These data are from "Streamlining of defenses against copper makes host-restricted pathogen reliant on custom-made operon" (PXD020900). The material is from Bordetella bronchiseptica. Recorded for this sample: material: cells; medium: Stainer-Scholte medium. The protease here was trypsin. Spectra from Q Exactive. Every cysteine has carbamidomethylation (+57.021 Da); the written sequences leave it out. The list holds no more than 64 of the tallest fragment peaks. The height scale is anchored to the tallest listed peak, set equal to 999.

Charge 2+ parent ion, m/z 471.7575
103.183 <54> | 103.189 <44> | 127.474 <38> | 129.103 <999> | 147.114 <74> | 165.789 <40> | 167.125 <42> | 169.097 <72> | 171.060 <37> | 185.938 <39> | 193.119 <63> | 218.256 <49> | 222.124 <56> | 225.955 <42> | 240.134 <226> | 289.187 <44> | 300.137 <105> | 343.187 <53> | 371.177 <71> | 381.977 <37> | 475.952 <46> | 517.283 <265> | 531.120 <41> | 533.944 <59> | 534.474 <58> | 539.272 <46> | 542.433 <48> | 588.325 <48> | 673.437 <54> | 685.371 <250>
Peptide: EKPAPMAAK (prob. 0.99)
Elemental formula: C41H71N11O12S
Precursor error: +0.0 ppm
Share of listed intensity explained: 69%
Bond coverage: 5 of 8
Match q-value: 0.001
Source protein: Outer membrane protein A (ompA, A0ABR4RD08)
Protein positions: 44-52
Species: Bordetella bronchiseptica
Measured neutral mass: 941.500 Da
Order not shown by the fragments: E1-K2, P5-M6
Annotated peaks: 147.11 (y(1)+), 289.19 (y(3)+), 517.28 (y(5)+), 588.33 (y(6)+), 685.37 (y(7)+), 343.19 (y(7)++), 129.10 (y(1)-H2O+), 240.13 (b(2)-H2O+), 300.14 (internal APM), 371.18 (internal APMA)